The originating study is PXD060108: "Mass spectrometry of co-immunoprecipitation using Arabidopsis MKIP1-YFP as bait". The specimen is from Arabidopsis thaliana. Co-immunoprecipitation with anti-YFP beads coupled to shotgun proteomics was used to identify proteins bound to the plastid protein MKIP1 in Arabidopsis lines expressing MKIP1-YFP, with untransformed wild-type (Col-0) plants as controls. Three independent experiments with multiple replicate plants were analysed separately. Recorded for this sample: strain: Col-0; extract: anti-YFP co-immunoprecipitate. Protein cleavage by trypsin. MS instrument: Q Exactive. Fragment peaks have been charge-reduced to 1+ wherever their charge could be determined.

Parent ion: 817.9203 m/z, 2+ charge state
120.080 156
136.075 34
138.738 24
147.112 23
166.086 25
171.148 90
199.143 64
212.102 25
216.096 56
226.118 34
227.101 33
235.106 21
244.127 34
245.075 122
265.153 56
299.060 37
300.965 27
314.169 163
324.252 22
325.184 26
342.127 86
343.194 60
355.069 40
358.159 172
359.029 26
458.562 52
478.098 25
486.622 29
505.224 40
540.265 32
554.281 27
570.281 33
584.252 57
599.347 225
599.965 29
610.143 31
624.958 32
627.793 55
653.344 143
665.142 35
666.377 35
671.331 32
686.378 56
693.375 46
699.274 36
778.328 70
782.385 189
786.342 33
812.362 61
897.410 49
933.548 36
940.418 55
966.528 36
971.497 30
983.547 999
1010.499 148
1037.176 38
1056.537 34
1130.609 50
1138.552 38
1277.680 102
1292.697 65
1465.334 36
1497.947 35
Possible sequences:
1. EDIFFPSLSPNLQK | 90%
Formula: C76H115N17O23; Precursor mass error: -5.6 ppm; Backbone bonds with an ion: 7 of 13; Precursor neutral mass: 1633.826 Da
Fragment ions: imm. F (120.08); y_1 (147.11); int. PN (212.10); b_2 (245.08); int. PNL (325.18); b_3 (358.16); b_4 (505.22); y_5 (599.35); y_6 (686.38); y_9 (983.55); y_10 (1130.61); y_11 (1277.68)